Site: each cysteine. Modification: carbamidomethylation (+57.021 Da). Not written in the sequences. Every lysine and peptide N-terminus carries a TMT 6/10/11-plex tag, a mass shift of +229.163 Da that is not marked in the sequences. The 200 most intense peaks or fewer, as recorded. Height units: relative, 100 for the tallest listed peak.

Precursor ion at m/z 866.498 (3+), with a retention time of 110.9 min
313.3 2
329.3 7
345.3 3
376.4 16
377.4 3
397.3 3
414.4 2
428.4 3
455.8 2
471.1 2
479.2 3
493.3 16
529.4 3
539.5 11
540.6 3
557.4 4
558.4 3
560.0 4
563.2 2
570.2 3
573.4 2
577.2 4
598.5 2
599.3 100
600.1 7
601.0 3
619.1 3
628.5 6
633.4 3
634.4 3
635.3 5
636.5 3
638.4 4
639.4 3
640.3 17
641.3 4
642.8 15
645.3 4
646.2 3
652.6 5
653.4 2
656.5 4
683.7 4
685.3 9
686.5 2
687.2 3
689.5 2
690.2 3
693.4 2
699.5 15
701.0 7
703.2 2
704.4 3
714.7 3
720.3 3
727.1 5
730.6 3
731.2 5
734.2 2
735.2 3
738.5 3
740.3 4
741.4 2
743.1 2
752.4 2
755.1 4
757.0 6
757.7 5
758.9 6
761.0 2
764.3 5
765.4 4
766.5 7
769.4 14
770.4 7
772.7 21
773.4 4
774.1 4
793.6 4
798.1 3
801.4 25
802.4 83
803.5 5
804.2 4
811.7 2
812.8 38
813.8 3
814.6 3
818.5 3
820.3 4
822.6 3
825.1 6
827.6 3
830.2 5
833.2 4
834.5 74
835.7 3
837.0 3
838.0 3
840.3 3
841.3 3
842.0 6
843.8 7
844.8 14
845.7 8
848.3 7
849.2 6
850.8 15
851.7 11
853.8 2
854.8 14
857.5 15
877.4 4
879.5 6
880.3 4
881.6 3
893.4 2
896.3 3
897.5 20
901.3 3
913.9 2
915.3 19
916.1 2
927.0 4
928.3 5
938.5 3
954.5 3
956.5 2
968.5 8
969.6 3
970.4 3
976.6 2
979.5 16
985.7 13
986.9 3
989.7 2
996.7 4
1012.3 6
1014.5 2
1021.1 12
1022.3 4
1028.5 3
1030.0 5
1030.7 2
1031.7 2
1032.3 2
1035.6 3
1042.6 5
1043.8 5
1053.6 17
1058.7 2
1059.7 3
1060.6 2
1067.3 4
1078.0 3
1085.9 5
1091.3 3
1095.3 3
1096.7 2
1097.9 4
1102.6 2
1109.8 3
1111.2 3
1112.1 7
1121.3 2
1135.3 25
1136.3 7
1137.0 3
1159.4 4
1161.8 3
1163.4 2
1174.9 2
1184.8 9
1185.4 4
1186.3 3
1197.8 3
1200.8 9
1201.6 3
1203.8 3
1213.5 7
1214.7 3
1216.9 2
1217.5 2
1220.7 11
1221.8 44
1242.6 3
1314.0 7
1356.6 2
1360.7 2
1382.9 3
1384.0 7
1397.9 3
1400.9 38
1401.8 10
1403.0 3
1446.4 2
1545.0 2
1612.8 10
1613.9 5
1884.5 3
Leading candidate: VVQ[Deamidated]AKPDSIFGVQETYK (near certain)
Modified residues: deamidation on Q3; Formula: C111[13C]12H196N23[15N]3O34; Theoretical neutral mass: 2596.4721 Da; Bond coverage: 15 of 16; Protein's organism: Paratrimastix pyriformis
Fragment matches: 376.4 y1, 539.5 y2, 640.3 y3, 769.4 y4, 897.5 y5, 1053.6 y7, 1200.8 y8, 1400.9 y10, 1612.8 y12, 1135.3 y16^2, 329.3 b1, 428.4 b2, 557.4 b3, 628.5 b4, 493.3 b5^2, 1197.8 b7, 599.3 b7^2, 642.8 b8^2, 1397.9 b9, 699.5 b9^2, 1545.0 b10, 772.7 b10^2, 801.4 b11^2, 850.8 b12^2, 915.3 b13^2, 979.5 b14^2 or y6-NH3, 985.7 b5 or y13^2, 1021.1 y14^2 or b15-H2O^2, 377.4 y1+i, 540.6 y2+i, 641.3 y3+i, 770.4 y4+i, 1201.6 y8+i, 1401.8 y10+i, 1613.9 y12+i

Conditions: Source organism: Paratrimastix pyriformis. Sample conditions: material: cells; tmt channels: differential centrifugation subcellular fractions (LOPIT). Protein digestion was performed with trypsin. Data were collected with CID fragmentation on Orbitrap Fusion. MS2 resolution: low (0.5 m/z tolerance).